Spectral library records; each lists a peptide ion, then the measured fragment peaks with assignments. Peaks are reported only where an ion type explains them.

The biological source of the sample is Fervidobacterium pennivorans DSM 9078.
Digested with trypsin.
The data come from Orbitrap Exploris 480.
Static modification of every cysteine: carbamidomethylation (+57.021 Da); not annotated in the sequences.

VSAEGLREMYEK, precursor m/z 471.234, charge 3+
mz[129.102]=89 = y1-H2O
mz[130.086]=55 = y1-NH3
mz[136.075]=47 = imm(Y)
mz[147.113]=69 = y1
mz[159.113]=48 = a2
mz[169.097]=34 = b2-H2O
mz[187.107]=21 = b2
mz[240.134]=16 = b3-H2O
mz[258.144]=32 = b3
mz[276.155]=17 = y2
mz[439.214]=11 = y3
mz[513.257]=19 = y8++
mz[577.777]=17 = y9++
mz[613.297]=54 = y10++
mz[647.810]=10 = y11-H2O++
mz[656.813]=100 = y11++
mz[951.453]=8 = y7-NH3
mz[1025.510]=21 = y8
mz[1154.550]=16 = y9
Estimated confidence: 99%

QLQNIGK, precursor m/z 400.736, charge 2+
mz[129.103]=58 = y1-H2O
mz[130.087]=25 = y1-NH3
mz[147.113]=36 = y1
mz[186.124]=22 = y2-H2O
mz[187.109]=6 = y2-NH3
mz[200.140]=9 = internal-NI-CO
mz[204.135]=100 = y2
mz[214.156]=29 = a2
mz[224.140]=17 = b2-H2O
mz[225.123]=20 = b2-NH3
mz[228.134]=5 = internal-NI
mz[242.151]=10 = b2
mz[243.110]=15 = internal-QN
mz[280.163]=3 = y5++
mz[317.219]=25 = y3
mz[352.197]=10 = b3-H2O
mz[353.183]=22 = b3-NH3
mz[356.194]=7 = internal-LQN
mz[391.730]=78 = p-H2O++
mz[414.240]=8 = y4-NH3
mz[431.263]=29 = y4
mz[466.242]=40 = b4-H2O
mz[542.297]=40 = y5-NH3
mz[559.317]=36 = y5
mz[579.330]=8 = b5-H2O
mz[636.350]=9 = b6-H2O
mz[654.365]=5 = b6
mz[672.406]=9 = y6
Estimated confidence: 99%

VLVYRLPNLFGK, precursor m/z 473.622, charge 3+
mz[120.081]=61 = imm(F)
mz[129.102]=60 = y1-H2O
mz[130.086]=22 = y1-NH3
mz[136.075]=60 = imm(Y)
mz[147.113]=40 = y1
mz[183.149]=7 = internal-LP-CO
mz[185.165]=100 = a2
mz[186.123]=13 = y2-H2O
mz[204.134]=53 = y2
mz[211.144]=6 = internal-LP
mz[213.159]=31 = b2
mz[228.133]=6 = internal-NL
mz[351.203]=25 = y3
mz[419.240]=6 = internal-VYR
mz[554.318]=24 = y9++
mz[603.853]=53 = y10++
mz[660.395]=19 = y11++
mz[675.383]=6 = y6
mz[1107.620]=8 = y9
Estimated confidence: 99%

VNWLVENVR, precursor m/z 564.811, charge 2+
mz[158.092]=2 = y1-NH3
mz[159.091]=58 = imm(W)
mz[175.118]=14 = y1
mz[186.124]=9 = a2
mz[197.092]=17 = b2-NH3
mz[214.118]=48 = b2
mz[244.091]=2 = internal-EN
mz[257.161]=3 = y2-NH3
mz[272.175]=11 = internal-WL-CO
mz[273.134]=11 = internal-NW-CO
mz[274.188]=3 = y2
mz[300.171]=5 = internal-WL
mz[301.129]=8 = internal-NW
mz[371.203]=3 = y3-NH3
mz[382.185]=2 = b3-H2O
mz[383.170]=8 = b3-NH3
mz[388.229]=13 = y3
mz[400.197]=16 = b3
mz[442.230]=2 = internal-VENV
mz[449.744]=2 = y7-NH3++
mz[496.254]=3 = b4-NH3
mz[499.263]=3 = y4-H2O
mz[517.273]=35 = y4
mz[556.298]=2 = p-NH3++
mz[599.312]=2 = y5-NH3
mz[616.340]=100 = y5
mz[729.424]=82 = y6
mz[898.481]=3 = y7-NH3
mz[915.504]=71 = y7
mz[1029.543]=11 = y8
Estimated confidence: 99%